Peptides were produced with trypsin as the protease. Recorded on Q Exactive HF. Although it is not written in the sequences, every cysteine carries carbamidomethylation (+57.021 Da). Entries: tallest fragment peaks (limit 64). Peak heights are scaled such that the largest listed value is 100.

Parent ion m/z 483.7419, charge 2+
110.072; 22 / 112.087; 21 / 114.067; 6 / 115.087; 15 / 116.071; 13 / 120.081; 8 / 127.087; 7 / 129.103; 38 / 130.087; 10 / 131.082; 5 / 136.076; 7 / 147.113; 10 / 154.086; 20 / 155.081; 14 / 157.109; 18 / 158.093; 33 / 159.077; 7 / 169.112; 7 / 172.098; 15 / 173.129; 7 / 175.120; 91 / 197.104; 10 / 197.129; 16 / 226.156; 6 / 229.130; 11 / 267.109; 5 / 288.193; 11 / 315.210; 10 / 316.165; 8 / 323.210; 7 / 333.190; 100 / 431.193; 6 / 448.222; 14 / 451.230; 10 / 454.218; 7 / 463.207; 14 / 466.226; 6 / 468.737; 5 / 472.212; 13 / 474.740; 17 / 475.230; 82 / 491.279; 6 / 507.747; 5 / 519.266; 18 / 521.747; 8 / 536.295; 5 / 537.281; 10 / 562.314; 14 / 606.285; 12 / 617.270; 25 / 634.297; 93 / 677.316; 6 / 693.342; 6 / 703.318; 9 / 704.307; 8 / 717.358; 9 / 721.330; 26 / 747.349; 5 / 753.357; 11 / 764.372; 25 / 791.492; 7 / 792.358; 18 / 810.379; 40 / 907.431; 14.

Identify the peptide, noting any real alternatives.
RGFSAN[Deamidated]SAR
Confidence in the match: 99%
Competing matches: none

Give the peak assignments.
175.120	y1+ +R
333.190	y3+ +SA
606.285	y6+ +SAN[Deamidated]
753.357	y7+ +F
810.379	y8+ +G
519.266	b5+
634.297	b6+ +N[Deamidated]
721.330	b7+ +S
157.109	y1-H2O+
158.093	y1-NH3+
229.130	y2-NH3+
316.165	y3-NH3+
431.193	y4-NH3+
197.104	b2-NH3+
617.270	b6-NH3+
703.318	b7-H2O+
704.307	b7-NH3+
474.740	precursor-H2O++
475.230	precursor-NH3++
131.082	int. SA-CO
159.077	int. SA
112.087	R-NH3 immonium
120.081	F immonium